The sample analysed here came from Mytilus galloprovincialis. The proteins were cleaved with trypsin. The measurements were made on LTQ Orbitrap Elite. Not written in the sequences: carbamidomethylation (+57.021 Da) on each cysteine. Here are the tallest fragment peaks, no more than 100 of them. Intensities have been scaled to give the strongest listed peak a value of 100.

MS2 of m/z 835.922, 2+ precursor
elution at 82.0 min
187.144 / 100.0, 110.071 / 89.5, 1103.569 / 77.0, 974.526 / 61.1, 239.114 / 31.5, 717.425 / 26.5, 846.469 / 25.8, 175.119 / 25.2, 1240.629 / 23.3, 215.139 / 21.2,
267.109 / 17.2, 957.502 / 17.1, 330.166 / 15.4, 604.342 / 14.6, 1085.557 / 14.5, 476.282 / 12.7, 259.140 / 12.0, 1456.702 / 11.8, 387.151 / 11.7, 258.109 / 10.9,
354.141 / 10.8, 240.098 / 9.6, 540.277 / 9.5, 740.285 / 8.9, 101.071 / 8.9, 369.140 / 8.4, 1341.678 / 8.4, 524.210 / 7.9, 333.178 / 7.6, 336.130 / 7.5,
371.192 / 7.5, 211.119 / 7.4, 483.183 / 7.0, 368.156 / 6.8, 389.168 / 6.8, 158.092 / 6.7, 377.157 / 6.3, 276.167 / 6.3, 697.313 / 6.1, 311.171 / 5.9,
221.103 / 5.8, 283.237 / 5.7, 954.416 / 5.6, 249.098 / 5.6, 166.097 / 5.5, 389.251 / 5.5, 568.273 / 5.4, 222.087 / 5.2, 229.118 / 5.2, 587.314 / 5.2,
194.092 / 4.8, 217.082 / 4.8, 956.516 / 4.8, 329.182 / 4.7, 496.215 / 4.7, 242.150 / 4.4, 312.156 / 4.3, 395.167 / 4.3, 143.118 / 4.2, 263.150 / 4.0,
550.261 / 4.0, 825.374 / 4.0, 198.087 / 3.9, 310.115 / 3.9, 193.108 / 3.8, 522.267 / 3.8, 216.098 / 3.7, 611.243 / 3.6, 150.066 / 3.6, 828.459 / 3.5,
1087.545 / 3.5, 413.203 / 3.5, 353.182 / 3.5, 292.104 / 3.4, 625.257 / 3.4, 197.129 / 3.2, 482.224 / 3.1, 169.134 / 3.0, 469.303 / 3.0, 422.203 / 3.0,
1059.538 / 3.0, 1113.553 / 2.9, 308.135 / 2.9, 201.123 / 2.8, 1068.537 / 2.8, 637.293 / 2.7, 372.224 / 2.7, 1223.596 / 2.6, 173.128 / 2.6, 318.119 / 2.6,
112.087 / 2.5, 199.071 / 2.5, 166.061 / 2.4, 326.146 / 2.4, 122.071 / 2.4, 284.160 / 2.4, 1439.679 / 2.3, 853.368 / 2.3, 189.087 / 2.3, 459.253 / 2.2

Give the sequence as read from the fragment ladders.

The precursor at m/z 835.922, charge 2+, has a neutral mass of 1669.829 Da.

Take water plus a proton (19.018) as the start and read the y series from the C-terminus:
y1 175.119: +156.101 = R
y2 276.167: +101.048 = T
y3 389.251: +113.084 = L/I
y4 476.282: +87.031 = S
y5 604.342: +128.060 = Q
y6 717.425: +113.083 = L/I
y7 846.469: +129.044 = E
y8 974.526: +128.057 = Q
y9 1103.569: +129.043 = E
y10 1240.629: +137.060 = H
y11 1341.678: +101.049 = T
y12 1456.702: +115.024 = D
Gap from the last y ion to MH+: 214.13 = a gap that could be L/I + T

b fragments, read from the N-terminus, starting with one proton (1.007):
b2 215.139: +214.132 = a gap that could be L/I + T
b3 330.166: +115.027 = D
b5 568.273: +238.107 = a gap that could be H + T
b6 697.313: +129.040 = E
b7 825.374: +128.061 = Q
b8 954.416: +129.042 = E

So far the sequence reads [214.132]DTHEQELQSLTR, with masses in place of the unread parts. Any L could be I.

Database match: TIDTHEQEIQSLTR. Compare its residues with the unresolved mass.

The gap of 214.132 is TI, calculated 214.132.
Whole peptide: calculated 1669.827 Da, measured 1669.829.

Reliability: 99%
Assignments:
187.144: a2
110.071: H immonium
1103.569: y9
974.526: y8
239.114: internal-TH
717.425: y6
846.469: y7
175.119: y1
1240.629: y10
215.139: b2
267.109: internal-HE
957.502: y8-NH3
330.166: b3
604.342: y5
1085.557: y9-H2O
476.282: y4
259.140: y2-NH3
1456.702: y12
387.151: internal-EQE
258.109: internal-EQ
354.141: internal-DTH
240.098: internal-EQ-H2O
540.277: a5
101.071: Q immonium
369.140: internal-EQE-H2O
1341.678: y11
524.210: internal-HEQE
336.130: internal-DTH-H2O
371.192: internal-QEI
211.119: internal-TH-CO
483.183: internal-DTHE
368.156: internal-THE
158.092: y1-NH3
377.157: internal-HEQ-H2O
276.167: y2
697.313: b6
311.171: internal-IQS-H2O
221.103: internal-TH-H2O
954.416: b8
249.098: internal-HE-H2O
389.251: y3
568.273: b5
229.118: internal-ID
587.314: y5-NH3
217.082: internal-DT
956.516: y8-H2O
329.182: internal-IQS
496.215: internal-THEQ
242.150: internal-IQ
312.156: b3-H2O
395.167: internal-HEQ
550.261: b5-H2O
825.374: b7
198.087: internal-QS-H2O
216.098: internal-QS
828.459: y7-H2O
413.203: b4-H2O
353.182: internal-QEI-H2O
197.129: b2-H2O
201.123: internal-SL
372.224: y3-NH3
1223.596: y10-NH3
173.128: internal-SL-CO
112.087: R-NH3 immonium
199.071: internal-DT-H2O
1439.679: y12-NH3
189.087: internal-DT-CO
459.253: y4-NH3